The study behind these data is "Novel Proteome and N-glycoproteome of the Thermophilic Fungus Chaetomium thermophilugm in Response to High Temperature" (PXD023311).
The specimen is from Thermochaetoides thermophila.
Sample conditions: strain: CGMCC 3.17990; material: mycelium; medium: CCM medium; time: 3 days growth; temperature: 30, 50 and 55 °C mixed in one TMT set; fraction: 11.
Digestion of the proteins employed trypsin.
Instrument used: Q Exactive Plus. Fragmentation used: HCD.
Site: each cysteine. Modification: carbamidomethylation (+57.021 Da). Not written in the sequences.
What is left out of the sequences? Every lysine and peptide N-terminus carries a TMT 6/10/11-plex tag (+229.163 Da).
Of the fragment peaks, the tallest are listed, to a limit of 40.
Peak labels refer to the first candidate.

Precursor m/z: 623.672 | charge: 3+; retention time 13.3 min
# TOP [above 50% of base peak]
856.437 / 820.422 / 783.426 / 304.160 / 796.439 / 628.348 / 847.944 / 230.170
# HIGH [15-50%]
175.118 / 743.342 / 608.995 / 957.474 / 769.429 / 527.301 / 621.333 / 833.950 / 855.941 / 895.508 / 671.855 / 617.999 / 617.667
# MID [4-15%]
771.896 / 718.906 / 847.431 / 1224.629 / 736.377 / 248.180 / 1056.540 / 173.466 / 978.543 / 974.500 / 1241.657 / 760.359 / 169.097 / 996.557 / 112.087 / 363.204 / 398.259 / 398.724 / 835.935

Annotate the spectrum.
175.118 (y1+), 304.160 (y2+), 974.500 (y8+), 1241.657 (y11+), 621.333 (y11++), 671.855 (y12++), 736.377 (y13++), 771.896 (y14++), 398.259 (b2+), 527.301 (b3+), 628.348 (b4+), 796.439 (b6+), 895.508 (b7+), 996.557 (b8+), 718.906 (b12++), 783.426 (b13++), 847.944 (b14++), 743.342 (y6-NH3+), 957.474 (y8-NH3+), 1056.540 (y9-NH3+), 1224.629 (y11-NH3+), 978.543 (b8-H2O+), 617.667 (prec-H2O+++), 617.999 (prec-NH3+++), 169.097 (int(PA)), 112.087 (imm(R-NH3)), 230.170 (cleaved tag)

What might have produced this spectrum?
PAETPAVTLGNREER
Confidence in the match: very strong

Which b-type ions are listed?
b2, b3, b4, b6, b7, b8, b12, b13 and b14.

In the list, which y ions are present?
y1, y2, y8, y11, y12, y13 and y14.

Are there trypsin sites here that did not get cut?
Missed after R12; count 1.